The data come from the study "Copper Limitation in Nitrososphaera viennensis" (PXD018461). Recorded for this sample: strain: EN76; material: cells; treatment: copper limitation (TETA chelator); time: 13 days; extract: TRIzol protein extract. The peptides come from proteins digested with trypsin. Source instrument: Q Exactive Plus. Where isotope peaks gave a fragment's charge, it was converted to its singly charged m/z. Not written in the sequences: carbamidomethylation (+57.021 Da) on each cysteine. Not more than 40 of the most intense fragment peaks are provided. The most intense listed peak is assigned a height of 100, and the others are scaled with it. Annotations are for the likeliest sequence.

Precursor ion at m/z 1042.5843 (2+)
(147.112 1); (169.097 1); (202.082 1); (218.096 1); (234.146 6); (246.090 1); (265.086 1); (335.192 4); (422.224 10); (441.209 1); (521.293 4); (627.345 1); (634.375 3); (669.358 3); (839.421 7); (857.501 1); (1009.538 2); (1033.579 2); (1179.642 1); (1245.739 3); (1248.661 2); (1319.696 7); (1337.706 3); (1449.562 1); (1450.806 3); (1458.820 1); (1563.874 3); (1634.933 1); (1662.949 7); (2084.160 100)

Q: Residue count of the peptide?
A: 20 residues long.

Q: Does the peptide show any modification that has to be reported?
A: Negative.

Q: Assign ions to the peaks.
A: y1 at 147.112, y2 at 234.146, y3 at 335.192, y4 at 422.224, y5 at 521.293, b5 at 627.345, y6 at 634.375, b13²⁺ at 669.358, b7 at 839.421, b9 at 1009.538, p-H2O²⁺ at 1033.579, b11 at 1179.642, y13 at 1245.739, b12-H2O at 1248.661, b13-H2O at 1319.696, b13 at 1337.706, b14 at 1450.806, b15 at 1563.874, b16 at 1662.949, p at 2084.160

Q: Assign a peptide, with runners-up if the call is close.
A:
1) IEEVRPDAVGLSALLVSTSK [high, 99%]

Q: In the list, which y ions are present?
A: y1, y2, y3, y4, y5, y6 and y13.

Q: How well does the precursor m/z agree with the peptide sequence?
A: +0.7 ppm, based on a calculated m/z of 1042.5835.